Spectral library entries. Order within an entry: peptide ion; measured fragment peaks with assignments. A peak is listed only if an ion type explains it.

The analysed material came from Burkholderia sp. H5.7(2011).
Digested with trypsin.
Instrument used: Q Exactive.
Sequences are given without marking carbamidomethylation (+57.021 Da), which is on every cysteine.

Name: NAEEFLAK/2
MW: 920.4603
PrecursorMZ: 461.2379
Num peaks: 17
84.04 18 E-H2O immonium
84.08 46 K-NH3 immonium
86.10 100 L/I immonium
87.06 23 a1
102.06 15 E immonium
120.08 22 F immonium
129.10 65 y1-H2O
130.09 26 y1-NH3
147.11 30 y1
158.09 35 a2
186.09 13 b2
201.12 6 y2-NH3
218.15 18 y2
589.33 6 y5-H2O
607.34 17 y5
736.38 18 y6
807.41 9 y7
Estimated probability: 99%

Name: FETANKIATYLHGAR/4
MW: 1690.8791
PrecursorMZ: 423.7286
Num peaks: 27
120.08 100 F immonium
136.08 22 Y immonium
145.10 9 internal TA-CO
157.13 3 internal IA-CO
173.09 7 internal TA
175.12 10 y1
185.13 3 internal IA
220.62 16 y4++
243.15 5 internal NK
249.12 21 a2
277.12 7 b2
277.16 3 y5++
303.18 23 y3
358.69 4 y6++
409.22 7 y7++
415.23 3 y11+++
440.24 35 y4
444.74 11 y8++
472.60 3 y13+++
472.93 3 y13+++ 13C
501.28 5 y9++
553.32 15 y5
565.33 3 y10++
716.39 9 y6
817.43 8 y7
888.47 12 y8
1001.56 4 y9
Estimated probability: 99%

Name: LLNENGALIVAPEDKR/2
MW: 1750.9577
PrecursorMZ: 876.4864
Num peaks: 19
175.12 17 y1
199.18 16 a2
227.18 16 b2
244.09 12 internal NE
303.21 68 y2
341.22 13 b3
357.18 11 internal LNE
644.34 69 y5
695.34 19 b7-NH3
712.35 12 b7
715.37 93 y6
763.41 15 y14++
808.42 12 b8-NH3
814.44 100 y7
867.97 19 precursor-NH3++
927.52 87 y8
1040.61 64 y9
1168.65 49 y11
1282.71 35 y12
Estimated probability: 99%